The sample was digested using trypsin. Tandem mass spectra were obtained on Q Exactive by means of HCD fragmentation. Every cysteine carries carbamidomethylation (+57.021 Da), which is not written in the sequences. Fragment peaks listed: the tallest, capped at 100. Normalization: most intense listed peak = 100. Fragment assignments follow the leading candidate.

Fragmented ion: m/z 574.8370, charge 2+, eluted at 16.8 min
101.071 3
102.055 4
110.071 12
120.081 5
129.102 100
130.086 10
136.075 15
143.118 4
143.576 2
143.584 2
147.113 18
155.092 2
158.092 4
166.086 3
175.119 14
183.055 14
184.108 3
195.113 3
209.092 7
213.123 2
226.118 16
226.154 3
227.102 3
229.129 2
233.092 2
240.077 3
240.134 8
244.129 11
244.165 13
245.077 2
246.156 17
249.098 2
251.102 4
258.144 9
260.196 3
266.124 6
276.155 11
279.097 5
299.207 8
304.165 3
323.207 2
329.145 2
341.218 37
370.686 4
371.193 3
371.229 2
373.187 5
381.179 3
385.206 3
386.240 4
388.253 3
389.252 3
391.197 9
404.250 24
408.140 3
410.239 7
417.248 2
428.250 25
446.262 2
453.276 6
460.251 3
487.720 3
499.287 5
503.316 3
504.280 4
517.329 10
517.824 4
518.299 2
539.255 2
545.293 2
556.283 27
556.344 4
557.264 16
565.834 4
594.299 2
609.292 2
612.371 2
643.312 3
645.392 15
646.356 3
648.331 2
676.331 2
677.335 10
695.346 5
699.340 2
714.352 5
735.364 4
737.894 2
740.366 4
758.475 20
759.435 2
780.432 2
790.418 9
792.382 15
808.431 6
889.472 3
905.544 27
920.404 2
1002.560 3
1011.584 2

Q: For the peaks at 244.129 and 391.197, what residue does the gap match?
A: Taking the difference yields 147.068, in agreement with phenylalanine (F), residue mass 147.068.

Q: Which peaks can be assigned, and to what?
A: [(129.102, "y1-H2O"), (905.544, "y7"), (758.475, "y6"), (147.113, "y1"), (226.118, "b2-H2O"), (645.392, "y5"), (244.129, "b2"), (130.086, "y1-NH3"), (391.197, "b3"), (453.276, "y7^2+"), (120.081, "Imm-F"), (373.187, "b3-H2O"), (499.287, "y4-H2O"), (504.280, "b4"), (102.055, "Imm-E"), (565.834, "parent-H2O^2+"), (101.071, "Imm-Q"), (1002.560, "b8"), (260.196, "y2"), (889.472, "b7"), (371.193, "int(EQI)"), (389.252, "int(KFL)"), (388.253, "y3"), (227.102, "b2-NH3"), (518.299, "int(FLKE)"), (371.229, "y3-NH3")]

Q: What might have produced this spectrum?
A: DKFLKEQIK (very high, 99%)

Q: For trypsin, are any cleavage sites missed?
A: The count is 2, after K2 and K5.

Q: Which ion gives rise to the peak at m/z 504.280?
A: m/z 504.280 represents b4, namely the first 4 residues (DKFL), charge 1+.

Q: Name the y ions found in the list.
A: y1, y2, y3, y5, y6 and y7.

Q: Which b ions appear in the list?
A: b2, b3, b4, b7 and b8.